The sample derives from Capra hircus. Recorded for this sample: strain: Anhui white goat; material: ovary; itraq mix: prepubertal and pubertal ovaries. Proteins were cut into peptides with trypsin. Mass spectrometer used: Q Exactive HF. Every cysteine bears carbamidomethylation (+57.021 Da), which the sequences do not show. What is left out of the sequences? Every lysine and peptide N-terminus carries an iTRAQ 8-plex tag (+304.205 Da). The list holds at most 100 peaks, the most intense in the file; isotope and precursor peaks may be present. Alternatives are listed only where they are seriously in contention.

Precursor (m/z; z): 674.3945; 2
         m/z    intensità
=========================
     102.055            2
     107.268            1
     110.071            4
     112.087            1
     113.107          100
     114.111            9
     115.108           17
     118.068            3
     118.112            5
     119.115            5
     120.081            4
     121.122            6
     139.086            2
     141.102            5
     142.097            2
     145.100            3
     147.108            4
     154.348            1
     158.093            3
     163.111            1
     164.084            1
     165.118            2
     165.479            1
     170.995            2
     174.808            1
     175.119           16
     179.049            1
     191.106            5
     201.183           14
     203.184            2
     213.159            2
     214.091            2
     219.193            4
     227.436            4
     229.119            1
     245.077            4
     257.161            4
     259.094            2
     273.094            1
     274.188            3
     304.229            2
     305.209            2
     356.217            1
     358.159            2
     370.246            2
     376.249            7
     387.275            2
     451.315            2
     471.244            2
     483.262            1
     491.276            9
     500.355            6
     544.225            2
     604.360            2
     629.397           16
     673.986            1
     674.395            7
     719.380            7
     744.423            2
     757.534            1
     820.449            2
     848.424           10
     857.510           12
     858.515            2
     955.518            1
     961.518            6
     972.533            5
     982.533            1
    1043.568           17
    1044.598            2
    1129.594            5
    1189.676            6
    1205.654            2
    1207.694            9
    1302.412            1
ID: ADLDELLVR
Conf.: 99%
Alternative assignments: nothing close
Elemental formula: C52[13C]7H102N15[15N]O19
Monoisotopic mass: 1346.7712 Da
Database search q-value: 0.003
Precursor neutral mass: 1346.774 Da
Termini: one end was not made by the enzyme
Fragment ions: {"102.055": "immonium E", "112.087": "immonium R-NH3", "113.107": "reporter", "114.111": "reporter", "115.108": "reporter", "118.112": "reporter", "119.115": "reporter", "121.122": "reporter", "158.093": "y1-NH3+", "175.119": "y1+", "213.159": "int(LV)", "229.119": "int(DL)", "245.077": "int(DE)", "257.161": "y2-NH3+", "274.188": "y2+", "356.217": "int(ELL)", "358.159": "int(LDE)", "370.246": "y3-NH3+", "376.249": "b1+", "387.275": "y3+", "471.244": "int(LDEL)", "491.276": "b2+", "500.355": "y4+", "604.360": "b3+", "629.397": "y5+", "674.395": "precursor++", "719.380": "b4+", "744.423": "y6+", "848.424": "b5+", "857.510": "y7+", "858.515": "y7+ isotope", "961.518": "b6+", "972.533": "y8+"}